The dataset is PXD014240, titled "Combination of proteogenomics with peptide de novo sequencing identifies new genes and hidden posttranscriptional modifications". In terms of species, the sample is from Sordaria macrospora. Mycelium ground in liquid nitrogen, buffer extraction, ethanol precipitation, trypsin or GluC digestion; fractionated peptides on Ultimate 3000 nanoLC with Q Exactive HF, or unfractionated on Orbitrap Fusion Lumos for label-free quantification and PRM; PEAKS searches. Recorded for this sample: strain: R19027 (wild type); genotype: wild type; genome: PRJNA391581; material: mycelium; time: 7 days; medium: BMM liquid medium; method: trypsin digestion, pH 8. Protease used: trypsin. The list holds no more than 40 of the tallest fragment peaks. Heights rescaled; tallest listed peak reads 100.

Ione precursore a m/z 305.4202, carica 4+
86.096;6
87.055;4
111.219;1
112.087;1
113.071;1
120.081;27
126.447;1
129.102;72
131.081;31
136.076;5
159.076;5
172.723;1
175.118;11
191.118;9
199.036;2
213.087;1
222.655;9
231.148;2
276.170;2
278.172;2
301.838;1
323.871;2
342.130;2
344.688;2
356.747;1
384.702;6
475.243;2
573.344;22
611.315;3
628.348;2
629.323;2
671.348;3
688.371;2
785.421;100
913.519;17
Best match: SAFKPDELRR (prob. 0.99)
Molecular formula: C53H87N17O16 | Theoretical neutral mass: 1217.6517 Da | Mass error: +0.0 ppm | Explained intensity: 70% | Backbone bonds with an ion: 7 of 9 | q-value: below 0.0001 | Organism: Sordaria macrospora | Neutral mass: 1217.652 Da
Fragment assignments: 86.096: imm. L/I; 112.087: imm. R-NH3; 120.081: imm. F; 131.081: a2; 159.076: b2; 175.118: y1; 213.087: internal PD; 222.655: y3 2+; 276.170: internal FK; 278.172: y4-H2O 2+; 342.130: internal PDE; 344.688: y5 2+; 384.702: y6-NH3 2+; 573.344: y4; 611.315: internal PDELR; 671.348: y5-NH3; 688.371: y5; 785.421: y6; 913.519: y7